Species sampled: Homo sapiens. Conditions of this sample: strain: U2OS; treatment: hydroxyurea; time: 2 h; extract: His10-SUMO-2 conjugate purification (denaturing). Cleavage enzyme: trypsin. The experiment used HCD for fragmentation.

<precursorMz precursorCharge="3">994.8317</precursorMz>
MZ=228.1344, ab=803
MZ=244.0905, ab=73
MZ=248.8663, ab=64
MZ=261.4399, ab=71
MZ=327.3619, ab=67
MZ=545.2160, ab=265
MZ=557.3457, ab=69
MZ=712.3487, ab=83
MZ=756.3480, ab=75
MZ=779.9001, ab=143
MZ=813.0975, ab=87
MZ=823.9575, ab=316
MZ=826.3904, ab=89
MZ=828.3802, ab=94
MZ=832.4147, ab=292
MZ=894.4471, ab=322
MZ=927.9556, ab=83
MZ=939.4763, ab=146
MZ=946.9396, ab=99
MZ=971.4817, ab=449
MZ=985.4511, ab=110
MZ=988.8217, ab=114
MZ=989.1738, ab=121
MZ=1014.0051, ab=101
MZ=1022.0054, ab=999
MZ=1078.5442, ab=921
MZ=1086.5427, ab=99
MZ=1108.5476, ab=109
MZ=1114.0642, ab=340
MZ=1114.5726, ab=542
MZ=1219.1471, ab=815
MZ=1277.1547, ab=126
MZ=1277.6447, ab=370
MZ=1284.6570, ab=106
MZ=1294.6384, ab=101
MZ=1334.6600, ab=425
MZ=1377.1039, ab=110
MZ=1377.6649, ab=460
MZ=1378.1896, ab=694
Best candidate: NLSDDPLALTSNSNLAAHITTPTSSSTPR isolated at M+1 - 90%
Theoretical neutral mass: 2980.4738 Da
Source protein: Zinc finger protein ZXDC (ZXDC, Q2QGD7)
Protein positions: 619-647
Taxon: Homo sapiens
Order not shown by the fragments: N1-L2, S3-D5, P6-L7, N12-A17, H18-T21, P22-R29
Peaks accounted for: 228.1344 is b2 | 545.2160 is b5 | 826.3904 is b8 | 832.4147 is y8 | 927.9556 is y18++ | 939.4763 is b9 | 971.4817 is y19++ | 988.8217 is precursor-NH3+++ | 1022.0054 is y20++ | 1078.5442 is y21++ | 1114.0642 is y22++ | 1114.5726 is y22++ iso1 | 1219.1471 is y24++ | 1284.6570 is y12 | 1377.6649 is y27++